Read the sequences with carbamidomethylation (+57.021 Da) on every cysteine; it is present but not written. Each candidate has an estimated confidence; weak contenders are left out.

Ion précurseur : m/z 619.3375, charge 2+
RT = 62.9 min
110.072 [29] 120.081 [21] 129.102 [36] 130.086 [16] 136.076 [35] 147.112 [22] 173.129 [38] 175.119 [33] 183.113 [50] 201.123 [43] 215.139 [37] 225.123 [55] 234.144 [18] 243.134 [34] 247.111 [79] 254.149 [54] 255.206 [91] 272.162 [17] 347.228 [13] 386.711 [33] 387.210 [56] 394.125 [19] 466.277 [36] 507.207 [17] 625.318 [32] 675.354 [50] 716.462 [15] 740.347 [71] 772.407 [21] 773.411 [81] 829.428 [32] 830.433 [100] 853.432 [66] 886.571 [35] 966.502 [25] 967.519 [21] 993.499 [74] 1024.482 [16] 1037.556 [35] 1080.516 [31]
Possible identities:
  VTALIDYDISK (prob. 99%)
Molecular formula: C56H92N12O19
Theoretical neutral mass: 1236.6602 Da
Precursor mass error: +0.2 ppm
Cleavages seen: 8 of 10
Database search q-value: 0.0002
Taxon: Drosophila melanogaster
Neutral mass: 1236.660 Da
Residues whose order the peaks leave open: V1-T2, Y7-D8
Fragment ions: 129.102 = y(1)-H2O, 130.086 = y(1)-NH3, 136.076 = imm Y, 147.112 = y(1), 173.129 = a(2), 183.113 = b(2)-H2O, 201.123 = b(2), 234.144 = y(2), 254.149 = b(3)-H2O, 272.162 = b(3), 347.228 = y(3), 394.125 = internal DYD, 507.207 = internal IDYD, 625.318 = y(5), 740.347 = y(6), 853.432 = y(7), 966.502 = y(8), 1037.556 = y(9)

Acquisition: The material is from Drosophila melanogaster. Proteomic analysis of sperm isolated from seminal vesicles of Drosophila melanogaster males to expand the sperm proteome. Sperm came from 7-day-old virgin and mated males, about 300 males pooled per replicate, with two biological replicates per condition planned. Digestion of the proteins employed trypsin. MS instrument: Q Exactive.